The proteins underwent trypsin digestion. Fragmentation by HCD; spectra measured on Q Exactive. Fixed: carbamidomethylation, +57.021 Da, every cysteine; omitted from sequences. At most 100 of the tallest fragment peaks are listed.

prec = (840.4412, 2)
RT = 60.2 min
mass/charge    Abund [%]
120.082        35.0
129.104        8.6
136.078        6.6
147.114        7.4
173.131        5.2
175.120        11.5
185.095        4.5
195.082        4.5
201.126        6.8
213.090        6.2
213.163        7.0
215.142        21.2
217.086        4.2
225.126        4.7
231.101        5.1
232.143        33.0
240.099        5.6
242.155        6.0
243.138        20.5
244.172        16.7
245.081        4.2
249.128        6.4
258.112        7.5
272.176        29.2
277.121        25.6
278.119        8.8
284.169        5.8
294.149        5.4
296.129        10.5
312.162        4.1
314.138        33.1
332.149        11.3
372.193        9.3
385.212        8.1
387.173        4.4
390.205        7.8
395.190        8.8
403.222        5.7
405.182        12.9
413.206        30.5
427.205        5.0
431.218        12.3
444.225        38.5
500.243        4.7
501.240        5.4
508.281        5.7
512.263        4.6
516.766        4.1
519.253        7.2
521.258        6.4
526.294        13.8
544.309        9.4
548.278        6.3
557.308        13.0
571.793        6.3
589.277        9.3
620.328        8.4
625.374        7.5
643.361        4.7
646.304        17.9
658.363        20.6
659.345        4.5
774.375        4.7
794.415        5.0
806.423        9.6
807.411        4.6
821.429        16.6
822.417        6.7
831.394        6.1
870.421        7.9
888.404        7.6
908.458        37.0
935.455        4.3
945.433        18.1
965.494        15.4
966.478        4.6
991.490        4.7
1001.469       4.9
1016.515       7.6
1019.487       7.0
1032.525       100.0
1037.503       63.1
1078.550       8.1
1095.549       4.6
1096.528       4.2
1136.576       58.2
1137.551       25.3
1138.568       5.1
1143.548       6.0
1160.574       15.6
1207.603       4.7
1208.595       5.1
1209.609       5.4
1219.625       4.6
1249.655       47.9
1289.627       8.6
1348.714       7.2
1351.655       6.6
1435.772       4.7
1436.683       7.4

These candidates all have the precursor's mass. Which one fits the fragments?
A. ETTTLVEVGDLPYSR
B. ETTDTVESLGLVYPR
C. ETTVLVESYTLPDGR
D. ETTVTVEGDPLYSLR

Select C (ETTVLVESYTLPDGR).

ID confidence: 0.99
Fragment matches:
* 175.120 = y1
* 232.143 = y2
* 444.225 = y4
* 557.308 = y5
* 658.363 = y6
* 821.429 = y7
* 908.458 = y8
* 1037.503 = y9
* 519.253 = y9++
* 1136.576 = y10
* 1249.655 = y11
* 1348.714 = y12
* 231.101 = b2
* 332.149 = b3
* 431.218 = b4
* 544.309 = b5
* 427.205 = y4-NH3
* 1019.487 = y9-H2O
* 213.090 = b2-H2O
* 314.138 = b3-H2O
* 413.206 = b4-H2O
* 526.294 = b5-H2O
* 403.222 = a4
* 136.078 = Y immonium